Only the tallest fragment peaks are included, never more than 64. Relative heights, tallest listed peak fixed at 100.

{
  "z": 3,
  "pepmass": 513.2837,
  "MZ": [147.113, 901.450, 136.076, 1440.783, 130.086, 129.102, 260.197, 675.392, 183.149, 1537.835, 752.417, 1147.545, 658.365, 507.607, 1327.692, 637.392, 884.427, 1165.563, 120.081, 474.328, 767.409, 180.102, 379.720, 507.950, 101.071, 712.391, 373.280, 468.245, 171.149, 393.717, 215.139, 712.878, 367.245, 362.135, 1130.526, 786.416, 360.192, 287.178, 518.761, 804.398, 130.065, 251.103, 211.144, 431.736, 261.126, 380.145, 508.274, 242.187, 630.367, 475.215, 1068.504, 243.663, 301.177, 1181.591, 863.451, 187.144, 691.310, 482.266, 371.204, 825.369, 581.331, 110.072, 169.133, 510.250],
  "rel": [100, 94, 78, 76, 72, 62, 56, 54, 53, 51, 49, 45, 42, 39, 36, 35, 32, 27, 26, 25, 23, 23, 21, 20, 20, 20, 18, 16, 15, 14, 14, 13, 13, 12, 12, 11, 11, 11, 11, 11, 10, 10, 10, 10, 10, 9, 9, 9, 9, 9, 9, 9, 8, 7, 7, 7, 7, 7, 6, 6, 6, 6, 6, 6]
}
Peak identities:
* 101.07 = Imm-Q
* 120.08 = Imm-F
* 129.10 = y1-H2O
* 130.09 = y1-NH3
* 136.08 = Imm-Y
* 147.11 = y1
* 183.15 = a2
* 187.14 = y3++
* 211.14 = b2
* 215.14 = int. TL
* 242.19 = y2-H2O
* 260.20 = y2
* 301.18 = b5++
* 362.14 = int. DYT-H2O
* 367.25 = b3
* 373.28 = y3
* 380.15 = int. DYT
* 393.72 = b7++
* 431.74 = y7-H2O++
* 474.33 = y4
* 507.61 = precursor-NH3+++
* 630.37 = a6
* 637.39 = y5
* 658.37 = b6
* 752.42 = y6
* 863.45 = y7-NH3
* 884.43 = b8-NH3
* 901.45 = b8
* 1147.55 = b10-H2O
* 1165.56 = b10
* 1327.69 = y11
* 1440.78 = y12
* 1537.84 = precursor
Putative peptide: PIRFSGQDYTLLK - confident
Chemical formula: C71H112N18O20 | Bonds covered: 11 of 12 | Source protein: Calpain-3 (capn3a, A0A8M6Z1H5) | Protein positions: 29-41 | Taxon: Danio rerio | Neutral mass: 1536.829 Da | Order not shown by the fragments: F4-S5

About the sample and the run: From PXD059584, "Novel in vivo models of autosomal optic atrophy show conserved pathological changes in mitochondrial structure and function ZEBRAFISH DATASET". In terms of species, the sample is from Danio rerio. The sample: material: larval heads. The protease used was trypsin. Acquisition was done on Q Exactive. Processing: isotope clusters collapsed and converted to charge 1; other peaks left as measured.